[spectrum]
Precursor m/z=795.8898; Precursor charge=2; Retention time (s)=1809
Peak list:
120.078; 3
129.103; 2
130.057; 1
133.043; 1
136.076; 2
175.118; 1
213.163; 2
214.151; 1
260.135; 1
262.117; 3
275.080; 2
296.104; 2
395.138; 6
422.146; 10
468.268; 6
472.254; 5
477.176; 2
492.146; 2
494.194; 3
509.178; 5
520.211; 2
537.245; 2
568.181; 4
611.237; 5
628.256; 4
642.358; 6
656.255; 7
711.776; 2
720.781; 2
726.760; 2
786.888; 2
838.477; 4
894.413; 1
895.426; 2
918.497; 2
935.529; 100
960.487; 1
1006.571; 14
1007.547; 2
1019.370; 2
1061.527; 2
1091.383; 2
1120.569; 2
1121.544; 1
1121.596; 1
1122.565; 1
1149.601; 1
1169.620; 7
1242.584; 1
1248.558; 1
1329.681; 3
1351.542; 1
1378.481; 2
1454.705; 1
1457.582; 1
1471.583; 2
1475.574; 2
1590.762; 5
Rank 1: FNC(cam)YAPPVGIEPAR (secure, 99%)
Mods: carbamidomethylation on C3
Chemical formula: C72H107N19O20S
Mass error: -0.6 ppm
Cleavages seen: 9 of 13
Source protein: Aminotransferase (CEY00_Acc15040, A0A2R6QTN0)
Residues: 78-91
Protein's organism: Actinidia chinensis
Order not shown by the fragments: F1-N2, P7-V8, G9-I10, P12-A13
Fragment annotation:
ion	m/z
imm. F	120.078
imm. C(cam)	133.043
imm. Y	136.076
y1	175.118
b2	262.117
internal NC(cam)	275.080
internal C(cam)YA	395.138
b3	422.146
y9 2+	468.268
y4	472.254
internal NC(cam)YA	509.178
b4-NH3	568.181
a5	628.256
y6	642.358
b5	656.255
precursor-H2O 2+	786.888
y8	838.477
y9-NH3	918.497
y9	935.529
y10	1006.571
y11	1169.620
b11	1248.558
y12	1329.681
precursor	1590.762

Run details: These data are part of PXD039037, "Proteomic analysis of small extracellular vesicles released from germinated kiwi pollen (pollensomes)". Sample from Actinidia chinensis. Extracellular vesicles (pollensomes) were isolated from the medium of kiwi pollen germinated in vitro and profiled by proteomics. The aim was to characterise the vesicle proteome and its markers such as ALIX homolog. Sample conditions: material: extracellular vesicles from pollen; treatment: germinated pollen; medium: germination medium (10% sucrose, boric acid, calcium nitrate). The digestion used trypsin. The instrument used was TripleTOF 6600.